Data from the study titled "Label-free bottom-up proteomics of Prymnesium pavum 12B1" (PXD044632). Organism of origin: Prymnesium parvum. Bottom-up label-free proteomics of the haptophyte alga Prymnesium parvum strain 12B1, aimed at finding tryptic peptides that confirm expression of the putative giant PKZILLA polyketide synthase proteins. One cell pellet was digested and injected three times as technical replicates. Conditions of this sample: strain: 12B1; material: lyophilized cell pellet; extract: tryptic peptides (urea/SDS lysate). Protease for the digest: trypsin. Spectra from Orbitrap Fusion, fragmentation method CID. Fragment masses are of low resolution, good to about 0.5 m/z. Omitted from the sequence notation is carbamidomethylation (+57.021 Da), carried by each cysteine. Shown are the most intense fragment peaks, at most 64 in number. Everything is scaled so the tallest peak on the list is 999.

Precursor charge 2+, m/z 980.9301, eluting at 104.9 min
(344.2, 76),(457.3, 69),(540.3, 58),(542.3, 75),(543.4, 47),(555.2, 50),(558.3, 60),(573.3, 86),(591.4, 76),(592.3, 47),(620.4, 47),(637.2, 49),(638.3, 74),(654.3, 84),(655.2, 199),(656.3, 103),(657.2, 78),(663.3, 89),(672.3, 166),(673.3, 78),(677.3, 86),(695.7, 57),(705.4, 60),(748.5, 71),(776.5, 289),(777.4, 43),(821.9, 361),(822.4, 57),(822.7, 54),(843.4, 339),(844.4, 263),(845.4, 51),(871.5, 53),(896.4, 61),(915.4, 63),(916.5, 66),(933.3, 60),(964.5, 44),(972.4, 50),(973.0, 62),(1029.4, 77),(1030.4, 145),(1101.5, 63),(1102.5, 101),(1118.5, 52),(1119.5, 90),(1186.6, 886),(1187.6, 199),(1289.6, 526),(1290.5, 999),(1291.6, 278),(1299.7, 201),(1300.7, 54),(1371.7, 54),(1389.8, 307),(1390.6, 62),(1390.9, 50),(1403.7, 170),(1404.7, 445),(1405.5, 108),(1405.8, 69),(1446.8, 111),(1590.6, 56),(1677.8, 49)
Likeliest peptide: VANSWNPYWGEDGYFR (good, 90%)
Molecular formula: C92H117N23O26; Monoisotopic mass: 1959.8540 Da; Precursor mass error: -4.3 ppm; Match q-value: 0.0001; Residues whose order the peaks leave open: V1-W5, P7-Y8, G10-D12, G13-R16
Interpreted peaks: a(4) = 344.2, b(5)-H2O = 540.3, y(4) = 542.3, b(5) = 558.3, b(6)-H2O = 654.3, b(6)-NH3 = 655.2, b(6)-NH3 isotope = 656.3, b(6) = 672.3, b(6) isotope = 673.3, y(7) = 843.4, b(8)-NH3 = 915.4, y(8) = 1029.4, b(9)-NH3 = 1101.5, b(9) = 1118.5, y(10) = 1289.6, y(11) = 1403.7